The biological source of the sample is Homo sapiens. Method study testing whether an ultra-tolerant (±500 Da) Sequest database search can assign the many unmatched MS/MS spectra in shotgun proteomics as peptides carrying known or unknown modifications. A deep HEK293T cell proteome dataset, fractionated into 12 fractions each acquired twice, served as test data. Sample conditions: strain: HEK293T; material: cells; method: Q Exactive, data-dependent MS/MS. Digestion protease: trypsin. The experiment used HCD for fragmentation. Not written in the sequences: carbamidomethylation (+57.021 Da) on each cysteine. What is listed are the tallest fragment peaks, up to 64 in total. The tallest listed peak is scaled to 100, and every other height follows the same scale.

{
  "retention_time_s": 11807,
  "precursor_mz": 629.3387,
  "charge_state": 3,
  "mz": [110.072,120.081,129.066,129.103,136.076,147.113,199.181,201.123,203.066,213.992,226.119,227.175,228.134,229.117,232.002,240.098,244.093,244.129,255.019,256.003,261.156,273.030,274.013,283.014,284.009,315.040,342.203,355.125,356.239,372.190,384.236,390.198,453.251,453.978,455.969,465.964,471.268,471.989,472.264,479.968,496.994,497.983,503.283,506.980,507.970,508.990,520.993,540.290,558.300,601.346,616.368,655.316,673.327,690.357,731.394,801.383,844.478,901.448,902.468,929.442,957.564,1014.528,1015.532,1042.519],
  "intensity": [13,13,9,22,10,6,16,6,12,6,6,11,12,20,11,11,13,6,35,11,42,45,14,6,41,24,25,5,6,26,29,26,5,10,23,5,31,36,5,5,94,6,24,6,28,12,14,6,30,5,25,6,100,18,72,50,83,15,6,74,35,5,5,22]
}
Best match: RNLSSDQQLIDLLENK (99%)
PTMs: none
Elemental formula: C79H136N24O29
Monoisotopic mass: 1884.9905 Da
Explained intensity: 62%
Backbone bonds with an ion: 13 of 15
Precursor neutral mass: 1884.994 Da
Stretches of unproven order: R1-L3
Peak assignments: 129.103 = y1-H2O; 147.113 = y1; 199.181 = internal LI-CO; 201.123 = internal LS; 203.066 = internal SD; 227.175 = internal LI; 228.134 = internal NL; 229.117 = internal ID; 244.093 = internal DQ; 244.129 = y2-NH3; 261.156 = y2; 342.203 = internal LID; 356.239 = a3; 372.190 = y3-H2O; 384.236 = b3; 390.198 = y3; 471.268 = b4; 503.283 = y4; 540.290 = b5-H2O; 558.300 = b5; 616.368 = y5; 655.316 = b6-H2O; 673.327 = b6; 731.394 = y6; 801.383 = b7; 844.478 = y7; 901.448 = a8; 929.442 = b8; 957.564 = y8; 1014.528 = a9; 1015.532 = a9 iso1; 1042.519 = b9